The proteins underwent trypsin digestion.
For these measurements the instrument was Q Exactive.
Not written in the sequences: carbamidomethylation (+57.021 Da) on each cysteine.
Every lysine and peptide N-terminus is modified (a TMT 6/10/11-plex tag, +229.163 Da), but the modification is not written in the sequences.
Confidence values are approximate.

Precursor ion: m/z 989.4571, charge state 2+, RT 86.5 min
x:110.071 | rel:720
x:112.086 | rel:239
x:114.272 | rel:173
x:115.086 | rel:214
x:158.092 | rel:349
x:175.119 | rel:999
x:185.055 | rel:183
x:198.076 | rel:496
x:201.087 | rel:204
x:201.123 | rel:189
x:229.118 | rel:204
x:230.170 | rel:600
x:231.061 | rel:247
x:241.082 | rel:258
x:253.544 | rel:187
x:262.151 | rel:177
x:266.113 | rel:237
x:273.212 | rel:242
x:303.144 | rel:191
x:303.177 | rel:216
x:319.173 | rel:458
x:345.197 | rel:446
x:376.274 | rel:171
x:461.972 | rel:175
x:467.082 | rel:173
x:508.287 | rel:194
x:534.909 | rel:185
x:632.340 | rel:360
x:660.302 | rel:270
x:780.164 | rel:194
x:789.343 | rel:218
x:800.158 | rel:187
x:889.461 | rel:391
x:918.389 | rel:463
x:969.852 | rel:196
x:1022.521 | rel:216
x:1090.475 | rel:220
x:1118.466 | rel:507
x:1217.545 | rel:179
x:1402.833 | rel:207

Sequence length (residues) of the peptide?
16 residues long.

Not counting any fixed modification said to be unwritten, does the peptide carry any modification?
No, there is none to report.

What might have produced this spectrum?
{"DEGEEEAEVELAESGR": 0.99}

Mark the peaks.
y1	175.119
whole tag	230.170
b8	1118.466
b6	918.389
y3	319.173
b1	345.197
y6	632.340
y1-NH3	158.092
b4	660.302
immonium R-NH3	112.086
a8	1090.475
b5	789.343
b9	1217.545